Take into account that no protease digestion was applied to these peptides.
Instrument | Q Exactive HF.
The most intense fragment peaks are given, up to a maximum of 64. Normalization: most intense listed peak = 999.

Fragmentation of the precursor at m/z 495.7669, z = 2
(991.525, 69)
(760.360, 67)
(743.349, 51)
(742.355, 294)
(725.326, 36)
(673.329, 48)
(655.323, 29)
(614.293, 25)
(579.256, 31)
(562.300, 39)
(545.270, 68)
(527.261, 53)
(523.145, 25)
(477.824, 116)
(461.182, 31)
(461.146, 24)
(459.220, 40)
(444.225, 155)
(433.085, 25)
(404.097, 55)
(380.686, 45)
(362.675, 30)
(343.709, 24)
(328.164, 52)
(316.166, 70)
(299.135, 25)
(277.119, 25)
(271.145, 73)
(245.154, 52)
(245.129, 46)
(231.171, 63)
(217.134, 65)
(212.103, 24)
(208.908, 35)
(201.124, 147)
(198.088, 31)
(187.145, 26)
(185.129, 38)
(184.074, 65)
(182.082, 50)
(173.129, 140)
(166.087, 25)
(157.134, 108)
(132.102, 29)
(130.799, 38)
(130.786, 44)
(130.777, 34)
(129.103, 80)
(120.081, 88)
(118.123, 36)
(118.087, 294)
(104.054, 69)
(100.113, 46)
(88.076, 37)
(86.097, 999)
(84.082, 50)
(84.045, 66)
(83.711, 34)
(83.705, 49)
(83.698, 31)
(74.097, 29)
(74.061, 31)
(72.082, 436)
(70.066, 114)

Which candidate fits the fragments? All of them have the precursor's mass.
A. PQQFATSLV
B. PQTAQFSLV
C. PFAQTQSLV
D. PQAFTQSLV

Candidate C: PFAQTQSLV. Tally of matched b and y ions: 4 for A, 4 for B, 8 for C and 6 for D.

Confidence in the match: 99%
Identified fragments: P immonium = 70.07, V immonium = 72.08, T immonium = 74.06, Q-17 immonium = 84.05, L/I immonium = 86.10, y1 = 118.09, F immonium = 120.08, int(SL-28) = 173.13, int(SL) = 201.12, a2 = 217.13, y2 = 231.17, b2 = 245.13, b3 = 316.17, b4 = 444.23, b5-18 = 527.26, b5 = 545.27, b6-18 = 655.32, b6 = 673.33, b7-18 = 742.36, b7-17 = 743.35, b7 = 760.36